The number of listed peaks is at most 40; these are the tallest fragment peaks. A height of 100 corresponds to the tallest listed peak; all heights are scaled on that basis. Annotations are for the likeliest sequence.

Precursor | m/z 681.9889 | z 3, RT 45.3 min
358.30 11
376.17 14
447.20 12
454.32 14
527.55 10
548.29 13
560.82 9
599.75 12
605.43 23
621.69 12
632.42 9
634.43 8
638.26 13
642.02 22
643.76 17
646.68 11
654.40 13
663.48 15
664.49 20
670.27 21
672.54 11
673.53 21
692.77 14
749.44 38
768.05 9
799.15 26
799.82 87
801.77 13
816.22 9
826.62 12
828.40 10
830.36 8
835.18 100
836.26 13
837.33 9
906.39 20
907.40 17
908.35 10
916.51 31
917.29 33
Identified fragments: 376.17 is b3; 447.20 is b4; 548.29 is b5; 642.02 is y10^2+; 799.82 is y13^2+; 835.18 is y14^2+; 906.39 is y7; 916.51 is y15^2+
Leading candidate: DPYATITYNVPEEKM(+15.99)EK [0.90]
Calculated monoisotopic mass: 2042.9507 Da
Matched intensity: 39%
Bond coverage: 6 of 16
Protein: Sarcoma antigen 1 (SAGE1, Q9NXZ1)
Residues: 244-260
Stretches of unproven order: D1-P2, I6-T7, Y8-V10, P11-K17

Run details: In terms of species, the sample is from Homo sapiens. Digestion was done with trypsin. The instrument was LTQ Orbitrap Velos, and the fragmentation method was CID. MS2 resolution: low (0.5 m/z tolerance).